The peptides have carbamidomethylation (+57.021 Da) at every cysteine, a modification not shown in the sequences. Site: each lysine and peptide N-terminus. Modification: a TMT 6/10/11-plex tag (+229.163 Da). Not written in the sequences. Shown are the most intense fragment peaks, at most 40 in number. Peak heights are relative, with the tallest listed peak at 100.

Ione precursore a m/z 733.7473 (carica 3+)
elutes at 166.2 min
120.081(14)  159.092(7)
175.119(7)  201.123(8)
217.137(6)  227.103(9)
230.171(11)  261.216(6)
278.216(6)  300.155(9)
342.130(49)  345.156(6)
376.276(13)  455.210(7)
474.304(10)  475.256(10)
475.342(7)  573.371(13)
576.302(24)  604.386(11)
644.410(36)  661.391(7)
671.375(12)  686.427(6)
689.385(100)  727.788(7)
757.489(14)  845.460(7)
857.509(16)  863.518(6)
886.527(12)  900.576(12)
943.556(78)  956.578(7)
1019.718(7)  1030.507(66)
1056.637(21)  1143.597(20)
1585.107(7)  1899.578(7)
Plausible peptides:
- NMTIPEDILGEIAVSIVR (prob. 99%)
Modifications: only the fixed ones
Molecular formula: C94[13C]4H168N23[15N]O30S
Monoisotopic mass: 2198.2183 Da
Explained intensity: 77%
Bond coverage: 12 of 17
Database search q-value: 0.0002
Species: Felis catus
Peak identities: 175.119 [y1], 201.123 [internal SI], 227.103 [internal PE], 230.171 [intact tag], 300.155 [internal LGE], 342.130 [internal PED], 455.210 [internal IPED], 474.304 [y4], 475.256 [b2], 573.371 [y5], 576.302 [b3], 644.410 [y6], 661.391 [a4], 671.375 [b4-H2O], 689.385 [b4], 757.489 [y7], 886.527 [y8], 943.556 [y9], 1030.507 [b7], 1056.637 [y10], 1143.597 [b8]

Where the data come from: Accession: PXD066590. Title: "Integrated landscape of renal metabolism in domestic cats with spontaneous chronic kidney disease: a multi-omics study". Derived from Felis catus. Conditions of this sample: material: kidney medulla. Protease for the digest: trypsin. Acquisition was done on Orbitrap Fusion Lumos.